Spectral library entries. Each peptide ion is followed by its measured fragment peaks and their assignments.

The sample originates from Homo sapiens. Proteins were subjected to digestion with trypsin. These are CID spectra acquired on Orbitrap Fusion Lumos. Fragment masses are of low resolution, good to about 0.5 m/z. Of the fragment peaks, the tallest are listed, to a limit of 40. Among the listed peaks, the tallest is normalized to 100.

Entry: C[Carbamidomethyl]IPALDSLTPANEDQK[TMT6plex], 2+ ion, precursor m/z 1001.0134
376.19 4 y1
397.20 8
504.26 4 y2
555.22 4 b5
670.30 4 b6
698.43 5
757.39 4 b7
830.36 3
852.31 3 b8-H2O
853.39 3
855.98 21
862.38 5 y5
863.34 5
864.34 13 y14++
864.96 100
870.45 13 b8
871.37 10
878.55 13
880.31 4
881.52 6
943.74 6
953.40 11 b9-H2O
954.41 9 b9-H2O M+1
971.47 23 b9
972.49 30
973.48 4
983.35 5
984.10 9
1030.52 78 y7
1031.51 67
1055.68 3
1124.55 11
1131.57 28 y8
1132.58 40
1244.59 5 y9
1245.67 7
1331.68 5 y10
1332.59 14
1446.74 5 y11
1447.68 16
Certainty: secure, 99%